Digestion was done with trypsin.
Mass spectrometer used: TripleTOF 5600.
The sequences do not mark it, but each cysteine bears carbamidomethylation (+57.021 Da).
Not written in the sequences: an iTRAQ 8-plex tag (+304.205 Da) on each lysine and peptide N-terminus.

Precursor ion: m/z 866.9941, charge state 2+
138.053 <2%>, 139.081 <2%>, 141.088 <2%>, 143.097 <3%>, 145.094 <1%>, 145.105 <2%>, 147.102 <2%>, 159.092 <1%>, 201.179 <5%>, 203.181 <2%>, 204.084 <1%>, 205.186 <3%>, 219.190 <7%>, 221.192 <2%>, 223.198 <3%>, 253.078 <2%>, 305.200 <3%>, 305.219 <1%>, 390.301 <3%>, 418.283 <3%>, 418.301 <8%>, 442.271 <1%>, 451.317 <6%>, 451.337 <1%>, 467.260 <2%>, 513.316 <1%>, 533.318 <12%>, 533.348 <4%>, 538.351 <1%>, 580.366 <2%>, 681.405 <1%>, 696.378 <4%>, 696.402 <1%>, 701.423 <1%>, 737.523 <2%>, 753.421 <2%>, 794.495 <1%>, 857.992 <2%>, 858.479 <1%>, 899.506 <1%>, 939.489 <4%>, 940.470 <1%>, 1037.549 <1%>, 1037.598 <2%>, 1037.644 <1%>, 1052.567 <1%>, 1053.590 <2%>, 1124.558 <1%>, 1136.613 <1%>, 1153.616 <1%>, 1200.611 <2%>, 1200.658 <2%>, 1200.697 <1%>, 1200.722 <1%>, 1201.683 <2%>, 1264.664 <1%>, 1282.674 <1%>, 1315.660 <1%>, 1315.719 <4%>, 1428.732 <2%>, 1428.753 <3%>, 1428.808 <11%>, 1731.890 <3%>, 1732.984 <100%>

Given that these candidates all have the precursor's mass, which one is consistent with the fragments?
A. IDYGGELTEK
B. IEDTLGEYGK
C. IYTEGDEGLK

A (IDYGGELTEK). Matched b and y ions: 14 for A, 3 for B and 3 for C.

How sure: 99%
Peak assignments: 390.301 a1 | 418.301 b1 | 451.317 y1 | 533.318 b2 | 580.366 y2 | 681.405 y3 | 696.378 b3 | 753.421 b4 | 794.495 y4 | 857.992 precursor-H2O²⁺ | 858.479 precursor-NH3²⁺ | 939.489 b6 | 1037.598 y7 | 1052.567 b7 | 1153.616 b8 | 1200.658 y8 | 1264.664 b9-H2O | 1282.674 b9 | 1315.660 y9 | 1732.984 precursor